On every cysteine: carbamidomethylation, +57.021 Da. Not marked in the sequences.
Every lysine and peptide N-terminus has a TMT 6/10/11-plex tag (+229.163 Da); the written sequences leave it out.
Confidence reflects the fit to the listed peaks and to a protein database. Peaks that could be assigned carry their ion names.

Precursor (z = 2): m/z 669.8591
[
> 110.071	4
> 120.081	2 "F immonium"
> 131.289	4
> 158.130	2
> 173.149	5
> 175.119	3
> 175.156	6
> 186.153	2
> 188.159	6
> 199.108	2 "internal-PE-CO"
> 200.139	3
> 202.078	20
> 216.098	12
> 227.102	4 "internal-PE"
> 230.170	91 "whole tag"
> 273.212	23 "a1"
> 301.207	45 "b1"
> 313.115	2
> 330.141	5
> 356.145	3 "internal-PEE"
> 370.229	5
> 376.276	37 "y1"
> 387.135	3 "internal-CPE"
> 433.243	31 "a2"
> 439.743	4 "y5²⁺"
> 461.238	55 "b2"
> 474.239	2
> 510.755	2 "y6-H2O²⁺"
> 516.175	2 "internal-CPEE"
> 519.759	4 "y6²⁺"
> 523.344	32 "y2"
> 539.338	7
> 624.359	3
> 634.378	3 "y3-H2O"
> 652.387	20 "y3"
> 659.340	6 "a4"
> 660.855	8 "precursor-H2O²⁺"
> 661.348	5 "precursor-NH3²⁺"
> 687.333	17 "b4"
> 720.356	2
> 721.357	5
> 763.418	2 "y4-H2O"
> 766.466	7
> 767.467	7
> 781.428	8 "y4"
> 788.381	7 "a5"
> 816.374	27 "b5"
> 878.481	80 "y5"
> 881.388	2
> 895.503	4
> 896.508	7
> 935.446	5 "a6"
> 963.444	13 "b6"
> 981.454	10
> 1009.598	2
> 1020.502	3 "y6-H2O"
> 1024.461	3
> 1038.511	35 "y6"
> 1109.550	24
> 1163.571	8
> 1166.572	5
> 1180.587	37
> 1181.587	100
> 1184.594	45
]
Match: ACPEEFK
Confidence in the match: 99%
Modified residues: only the fixed ones | Monoisotopic mass: 1337.7055 Da | Mass error: -1.4 ppm | Matched intensity: 62% | Order taken from the database: none

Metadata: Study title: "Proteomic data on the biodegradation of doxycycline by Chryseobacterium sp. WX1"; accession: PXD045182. Taxon: Chryseobacterium sp. P567. Sample details: strain: WX1; material: cells; time: 24 h; medium: doxycycline degradation medium. Proteolysis: trypsin. Peptides were fragmented with HCD and the spectra were recorded on Orbitrap Exploris 480.